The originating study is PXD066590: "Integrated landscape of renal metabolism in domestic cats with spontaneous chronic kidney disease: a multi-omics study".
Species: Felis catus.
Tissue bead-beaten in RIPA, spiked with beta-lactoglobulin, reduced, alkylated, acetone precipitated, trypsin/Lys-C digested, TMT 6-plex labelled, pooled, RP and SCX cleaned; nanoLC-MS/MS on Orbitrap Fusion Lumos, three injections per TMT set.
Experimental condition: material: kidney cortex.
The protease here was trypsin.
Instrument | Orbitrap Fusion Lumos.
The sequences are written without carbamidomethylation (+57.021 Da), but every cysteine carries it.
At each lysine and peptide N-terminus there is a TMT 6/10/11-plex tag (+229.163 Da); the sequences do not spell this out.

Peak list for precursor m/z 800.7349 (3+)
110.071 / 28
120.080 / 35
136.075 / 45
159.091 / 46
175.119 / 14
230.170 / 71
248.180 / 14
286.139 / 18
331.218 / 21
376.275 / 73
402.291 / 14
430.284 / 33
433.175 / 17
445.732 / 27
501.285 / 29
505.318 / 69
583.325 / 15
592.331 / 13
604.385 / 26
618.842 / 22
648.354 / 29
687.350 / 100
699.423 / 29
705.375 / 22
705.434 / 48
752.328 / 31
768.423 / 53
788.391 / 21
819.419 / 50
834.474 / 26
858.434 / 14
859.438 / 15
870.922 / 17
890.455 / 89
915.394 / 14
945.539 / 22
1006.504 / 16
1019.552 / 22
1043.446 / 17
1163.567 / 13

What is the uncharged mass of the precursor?
First m/z − 1.00728, then × 3: 2399.183 Da.

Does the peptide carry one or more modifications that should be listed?
No, there is none to report.

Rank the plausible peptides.
AEAFGNAWSSMGQETVEK
Confidence: 0.99

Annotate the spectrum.
b7 at 890.455; y1 at 376.275; tag ion at 230.170; y2 at 505.318; b6 at 819.419; y4 at 705.434; immonium W at 159.091; immonium F at 120.080; b3 at 501.285; b4 at 648.354; y3 at 604.385; y5 at 834.474; b5 at 705.375; y7 at 1019.552; b9 at 1163.567

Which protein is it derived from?
COMM domain containing 10 (COMMD10, A0ABI7ZRF3), residues 151 to 168.

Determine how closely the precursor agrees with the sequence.
Computed m/z 800.7350, giving -0.2 ppm error.